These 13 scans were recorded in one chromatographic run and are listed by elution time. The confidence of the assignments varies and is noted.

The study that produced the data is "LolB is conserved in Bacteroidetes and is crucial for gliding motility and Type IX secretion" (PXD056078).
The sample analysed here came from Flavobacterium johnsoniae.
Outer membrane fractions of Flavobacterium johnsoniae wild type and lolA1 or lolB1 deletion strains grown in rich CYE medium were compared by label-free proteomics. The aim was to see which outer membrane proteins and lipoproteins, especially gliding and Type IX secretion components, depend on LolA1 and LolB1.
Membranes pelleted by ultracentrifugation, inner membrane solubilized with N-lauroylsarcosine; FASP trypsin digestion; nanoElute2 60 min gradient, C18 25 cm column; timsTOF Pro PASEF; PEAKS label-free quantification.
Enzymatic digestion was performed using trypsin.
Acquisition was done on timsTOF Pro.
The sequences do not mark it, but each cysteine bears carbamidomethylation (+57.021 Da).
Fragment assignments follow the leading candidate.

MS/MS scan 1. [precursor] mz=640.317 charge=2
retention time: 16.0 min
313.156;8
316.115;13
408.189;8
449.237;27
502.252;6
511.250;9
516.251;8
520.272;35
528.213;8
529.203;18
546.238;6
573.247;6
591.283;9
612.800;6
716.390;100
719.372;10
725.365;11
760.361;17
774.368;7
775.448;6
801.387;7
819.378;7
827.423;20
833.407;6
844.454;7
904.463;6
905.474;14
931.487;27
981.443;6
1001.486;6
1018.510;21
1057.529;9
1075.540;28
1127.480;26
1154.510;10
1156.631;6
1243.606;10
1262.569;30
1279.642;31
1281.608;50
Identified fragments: y4 449.237, y5 520.272, b6-H2O 546.238, y7 716.390, b8 760.361, y8-NH3 827.423, y8 844.454, y9 931.487, y10-NH3 1001.486, y10 1018.510, y11-H2O 1057.529, y11 1075.540
Match: GFGSSQPVASNKT 99%
PTMs: none
Chemical formula: C54H86N16O20

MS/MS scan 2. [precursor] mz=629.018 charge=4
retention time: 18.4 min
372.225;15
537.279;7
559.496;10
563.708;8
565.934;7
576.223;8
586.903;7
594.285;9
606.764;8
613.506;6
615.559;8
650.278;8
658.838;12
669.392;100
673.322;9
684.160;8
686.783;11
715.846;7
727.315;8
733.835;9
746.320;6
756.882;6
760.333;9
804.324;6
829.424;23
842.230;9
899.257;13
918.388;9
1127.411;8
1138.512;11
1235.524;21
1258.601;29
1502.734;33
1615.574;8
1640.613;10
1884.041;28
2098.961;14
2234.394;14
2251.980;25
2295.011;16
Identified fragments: y4 372.225, y11²⁺ 594.285, b17³⁺ 615.559, y7 669.392, y13²⁺ 715.846, y8 829.424, b8 842.230, b9 899.257
Match: GCPDTDGDGIADKDDKCPTVAGPK and an aluminium ion in place of three protons (+23.958 Da), position not fixed by the fragments 40%; alternatively another sequence or form 60%

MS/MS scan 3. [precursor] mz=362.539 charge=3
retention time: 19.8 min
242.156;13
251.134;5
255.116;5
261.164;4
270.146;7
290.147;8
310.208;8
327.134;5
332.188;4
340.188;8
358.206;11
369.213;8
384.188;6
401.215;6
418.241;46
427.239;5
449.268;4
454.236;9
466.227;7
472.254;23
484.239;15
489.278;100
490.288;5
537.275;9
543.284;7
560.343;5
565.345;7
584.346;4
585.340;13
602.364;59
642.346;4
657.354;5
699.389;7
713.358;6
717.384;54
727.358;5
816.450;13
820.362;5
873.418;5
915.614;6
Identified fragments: b3 270.146, y2 290.147, b4 369.213, y3-NH3 401.215, y3 418.241, y8-H2O²⁺ 449.268, b5-H2O 466.227, y4-NH3 472.254, b5 484.239, y4 489.278, y5-H2O 584.346, y5-NH3 585.340, y5 602.364, y6-H2O 699.389, y6 717.384, y7 816.450
Match: ST[Dehydrated]VVDIAKDR 50%; alternatively S[Dehydrated]TVVDIAKDR 35%; alternatively another sequence or form 15%
Localization is not certain.

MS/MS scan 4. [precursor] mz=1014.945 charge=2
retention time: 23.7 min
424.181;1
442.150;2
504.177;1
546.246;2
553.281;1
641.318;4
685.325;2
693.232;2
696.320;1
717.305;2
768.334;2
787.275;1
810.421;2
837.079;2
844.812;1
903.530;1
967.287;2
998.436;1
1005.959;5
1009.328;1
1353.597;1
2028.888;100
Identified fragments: b4-H2O 424.181, y4 553.281, y7 810.421, prec-H2O²⁺ 1005.959, y12 1353.597, prec 2028.888
Match: PETNSFGDENQAVSSYQR 60%; alternatively another sequence or form 40%

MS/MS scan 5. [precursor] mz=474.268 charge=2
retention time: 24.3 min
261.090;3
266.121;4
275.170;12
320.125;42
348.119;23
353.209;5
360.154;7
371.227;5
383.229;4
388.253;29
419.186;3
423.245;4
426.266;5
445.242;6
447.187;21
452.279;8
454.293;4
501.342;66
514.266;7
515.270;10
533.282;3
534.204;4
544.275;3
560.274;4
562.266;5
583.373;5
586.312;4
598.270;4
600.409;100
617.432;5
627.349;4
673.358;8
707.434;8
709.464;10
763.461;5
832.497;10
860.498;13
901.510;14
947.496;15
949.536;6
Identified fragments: y2 275.170, a3 320.125, b3 348.119, y3-NH3 371.227, y3 388.253, b4 447.187, y4 501.342, b5 560.274, y5-NH3 583.373, y5 600.409, b6 673.358, y6 763.461, y7-H2O 832.497
Match: N[Ammonia-loss]SYVIIQK 70%; alternatively another sequence or form 30%

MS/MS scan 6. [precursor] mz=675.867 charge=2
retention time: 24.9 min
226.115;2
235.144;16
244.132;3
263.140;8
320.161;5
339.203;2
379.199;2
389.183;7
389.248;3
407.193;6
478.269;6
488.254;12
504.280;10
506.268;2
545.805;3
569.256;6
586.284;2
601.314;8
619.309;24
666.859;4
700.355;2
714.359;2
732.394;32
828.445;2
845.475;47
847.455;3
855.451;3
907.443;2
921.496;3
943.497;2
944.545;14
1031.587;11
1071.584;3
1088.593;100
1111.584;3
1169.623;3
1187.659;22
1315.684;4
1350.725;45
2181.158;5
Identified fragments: a2 235.144, int. VGS 244.132, b2 263.140, b3 320.161, a4 379.199, b4-H2O 389.183, y3 389.248, b4 407.193, a5 478.269, b5-H2O 488.254, y4 504.280, b5 506.268, y5 619.309, prec-H2O²⁺ 666.859, y6 732.394, y7-NH3 828.445, y7 845.475, b8 847.455, y8 944.545, y9 1031.587, y10-NH3 1071.584, y10 1088.593, y11 1187.659, prec 1350.725
Match: YVGSVILN[Deamidated]DNKK 99%
PTMs: deamidation on N8
Chemical formula: C60H99N15O20

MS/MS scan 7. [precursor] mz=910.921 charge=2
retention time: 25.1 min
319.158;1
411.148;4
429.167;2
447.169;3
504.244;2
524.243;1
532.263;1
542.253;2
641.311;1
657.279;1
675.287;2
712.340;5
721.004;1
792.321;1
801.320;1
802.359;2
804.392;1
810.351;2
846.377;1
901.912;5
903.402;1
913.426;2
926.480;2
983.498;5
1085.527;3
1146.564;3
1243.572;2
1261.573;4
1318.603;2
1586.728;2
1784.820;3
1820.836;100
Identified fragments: y3 319.158, b4-H2O 429.167, b4 447.169, y5 504.244, b5-H2O 542.253, y6 641.311, b6-H2O 657.279, b6 675.287, y7 712.340, prec-H2O²⁺ 901.912, y9 926.480, y10 983.498, y11 1146.564, y12-H2O 1243.572, y12 1261.573, y15-H2O 1586.728, prec 1820.836
Match: ESETIDYGTIAHNADGK 99%
PTMs: none
Chemical formula: C76H117N21O31

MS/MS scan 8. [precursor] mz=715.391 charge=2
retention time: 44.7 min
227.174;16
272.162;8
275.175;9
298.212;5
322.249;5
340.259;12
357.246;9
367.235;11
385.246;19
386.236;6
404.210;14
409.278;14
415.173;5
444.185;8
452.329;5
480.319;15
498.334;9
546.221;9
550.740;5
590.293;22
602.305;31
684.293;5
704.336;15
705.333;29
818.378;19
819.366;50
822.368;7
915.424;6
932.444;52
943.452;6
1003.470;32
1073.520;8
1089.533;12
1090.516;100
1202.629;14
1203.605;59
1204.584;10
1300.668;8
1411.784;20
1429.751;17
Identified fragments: b2 227.174, int. LSA 272.162, y2 275.175, b3-H2O 322.249, b3 340.259, int. LLSA 385.246, y3 404.210, b4-H2O 409.278, int. WEQ 444.185, b5-H2O 480.319, b5 498.334, y4 590.293, y10²⁺ 602.305, y5 704.336, y6 819.366, y7-NH3 915.424, y7 932.444, y8 1003.470, y9 1090.516, y10 1203.605
Match: LLLSAIN[Deamidated]NWEQK 65%; alternatively LLLSAINN[Deamidated]WEQK 30%
Localization is not certain.

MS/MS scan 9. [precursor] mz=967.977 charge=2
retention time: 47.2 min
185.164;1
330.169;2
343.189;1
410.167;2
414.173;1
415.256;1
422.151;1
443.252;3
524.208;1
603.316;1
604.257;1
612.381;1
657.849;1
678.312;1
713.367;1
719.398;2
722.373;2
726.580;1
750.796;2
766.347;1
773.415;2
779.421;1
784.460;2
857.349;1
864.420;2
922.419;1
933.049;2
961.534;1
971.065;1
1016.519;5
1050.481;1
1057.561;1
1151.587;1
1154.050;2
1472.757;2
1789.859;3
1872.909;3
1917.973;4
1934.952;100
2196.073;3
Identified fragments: none
Match: no confident match

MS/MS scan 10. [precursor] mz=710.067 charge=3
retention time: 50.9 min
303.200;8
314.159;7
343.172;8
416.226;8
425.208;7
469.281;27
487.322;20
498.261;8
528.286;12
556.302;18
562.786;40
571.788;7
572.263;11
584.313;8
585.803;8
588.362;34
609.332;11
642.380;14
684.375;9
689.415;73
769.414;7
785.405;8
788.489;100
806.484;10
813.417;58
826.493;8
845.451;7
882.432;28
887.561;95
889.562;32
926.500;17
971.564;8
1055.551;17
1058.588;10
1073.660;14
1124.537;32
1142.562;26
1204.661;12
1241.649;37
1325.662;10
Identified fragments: y3 303.200, y5 487.322, b6 556.302, b11-H2O²⁺ 562.786, b11²⁺ 571.788, y6 588.362, b7 684.375, y7 689.415, y8 788.489, b8 813.417, y9 887.561, b9 926.500, b10 1055.551, y11 1073.660, b11-H2O 1124.537, b11 1142.562, b12 1241.649
Match: KLAGDAQELESVVVTTALGVK 99%
PTMs: none
Chemical formula: C93H162N24O32

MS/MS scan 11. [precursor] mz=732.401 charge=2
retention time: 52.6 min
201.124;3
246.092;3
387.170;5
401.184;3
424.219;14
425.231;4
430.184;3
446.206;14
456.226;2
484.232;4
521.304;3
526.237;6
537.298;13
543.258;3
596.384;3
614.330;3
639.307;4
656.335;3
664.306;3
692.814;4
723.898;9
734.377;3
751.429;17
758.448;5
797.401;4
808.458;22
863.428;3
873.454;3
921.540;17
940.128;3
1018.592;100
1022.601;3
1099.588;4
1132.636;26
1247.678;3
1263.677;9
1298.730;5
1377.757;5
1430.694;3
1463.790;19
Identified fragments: b2 201.124, int. MN 246.092, y4 424.219, b4 446.206, int. IMNP 456.226, b5-NH3 526.237, y5 537.298, b5 543.258, y7 751.429, y8 808.458, y9 921.540, y10 1018.592, y11 1132.636, y12 1263.677, prec 1463.790
Match: SIMNPLGTILYGGK 99%
PTMs: none
Chemical formula: C66H110N16O19S

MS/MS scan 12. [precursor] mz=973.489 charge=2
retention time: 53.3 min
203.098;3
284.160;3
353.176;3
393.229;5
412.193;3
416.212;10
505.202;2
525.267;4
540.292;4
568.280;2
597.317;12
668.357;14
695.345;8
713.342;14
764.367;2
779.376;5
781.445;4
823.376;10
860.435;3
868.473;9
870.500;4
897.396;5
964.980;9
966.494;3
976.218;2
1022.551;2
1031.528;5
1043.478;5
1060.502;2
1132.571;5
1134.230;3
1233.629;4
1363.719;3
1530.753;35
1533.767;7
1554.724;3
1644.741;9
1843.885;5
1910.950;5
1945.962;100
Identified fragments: b3-H2O 284.160, y3 393.229, b4 416.212, y4 540.292, y5 597.317, y6 668.357, b7-H2O 695.345, b7 713.342, y7 781.445, y8 868.473, prec-NH3²⁺ 964.980, y9 1031.528, b10-H2O 1060.502, y10 1132.571, y11 1233.629, y14 1530.753, prec 1945.962
Match: TSLNPAETTYSIAGFFAR 99%
PTMs: none
Chemical formula: C88H132N22O28

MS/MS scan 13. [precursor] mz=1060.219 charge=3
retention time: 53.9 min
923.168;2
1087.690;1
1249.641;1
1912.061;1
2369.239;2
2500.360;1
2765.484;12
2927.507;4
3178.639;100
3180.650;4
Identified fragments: none
Match: none found